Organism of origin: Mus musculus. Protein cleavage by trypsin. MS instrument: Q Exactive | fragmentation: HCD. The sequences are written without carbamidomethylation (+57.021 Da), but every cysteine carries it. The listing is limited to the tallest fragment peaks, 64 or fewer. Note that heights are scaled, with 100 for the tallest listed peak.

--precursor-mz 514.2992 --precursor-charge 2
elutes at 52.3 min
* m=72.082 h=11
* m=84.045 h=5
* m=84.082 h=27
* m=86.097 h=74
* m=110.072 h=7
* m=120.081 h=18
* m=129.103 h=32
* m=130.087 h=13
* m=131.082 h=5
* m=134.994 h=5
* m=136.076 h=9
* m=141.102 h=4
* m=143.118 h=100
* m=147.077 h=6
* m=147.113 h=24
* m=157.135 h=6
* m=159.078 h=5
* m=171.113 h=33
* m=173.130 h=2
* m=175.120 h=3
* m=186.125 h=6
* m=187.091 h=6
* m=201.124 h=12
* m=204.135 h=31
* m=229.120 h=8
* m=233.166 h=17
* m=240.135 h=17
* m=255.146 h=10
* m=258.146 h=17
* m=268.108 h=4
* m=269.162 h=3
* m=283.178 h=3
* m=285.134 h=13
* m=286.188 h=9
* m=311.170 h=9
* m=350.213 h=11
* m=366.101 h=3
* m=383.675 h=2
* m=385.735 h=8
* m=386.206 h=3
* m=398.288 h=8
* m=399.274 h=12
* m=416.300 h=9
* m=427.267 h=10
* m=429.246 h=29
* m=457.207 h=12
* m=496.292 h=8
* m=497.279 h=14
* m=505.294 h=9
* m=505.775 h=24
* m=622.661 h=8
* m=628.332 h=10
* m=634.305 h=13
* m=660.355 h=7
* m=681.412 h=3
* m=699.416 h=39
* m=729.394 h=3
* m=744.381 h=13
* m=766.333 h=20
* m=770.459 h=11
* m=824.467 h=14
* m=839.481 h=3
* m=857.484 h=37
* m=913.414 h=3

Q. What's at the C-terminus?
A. Lysine [K].

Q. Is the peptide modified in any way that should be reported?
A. None to report.

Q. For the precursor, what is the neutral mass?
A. Subtract 1.00728 from the m/z and multiply the result by 2: 1026.584 Da.

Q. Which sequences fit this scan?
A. GLSAPRIEGK
Estimated confidence: 99%

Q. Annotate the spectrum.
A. y(1) 147.113 | y(2) 204.135 | y(6) 699.416 | y(6)++ 350.213 | y(7) 770.459 | y(7)++ 385.735 | y(8) 857.484 | y(8)++ 429.246 | b(2) 171.113 | b(3) 258.146 | b(8) 824.467 | y(1)-H2O 129.103 | y(1)-NH3 130.087 | y(2)-H2O 186.125 | y(6)-H2O 681.412 | y(8)-H2O 839.481 | b(3)-H2O 240.135 | b(4)-H2O 311.170 | a(2) 143.118 | precursor-H2O++ 505.294 | SA-CO internal 131.082 | SA internal 159.078 | LS-CO internal 173.130 | LS internal 201.124 | PRIE internal 496.292 | Imm-E-H2O 84.045 | Imm-K-NH3 84.082 | Imm-L/I 86.097

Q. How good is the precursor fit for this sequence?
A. The theoretical value, m/z 514.2984, yields a relative error of +1.6 ppm.

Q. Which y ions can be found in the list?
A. y1, y2, y6, y7 and y8.

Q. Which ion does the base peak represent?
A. The ion a(2) gives the peak at m/z 143.118; it corresponds to the first 2 residues (GL), charge 1+, minus CO.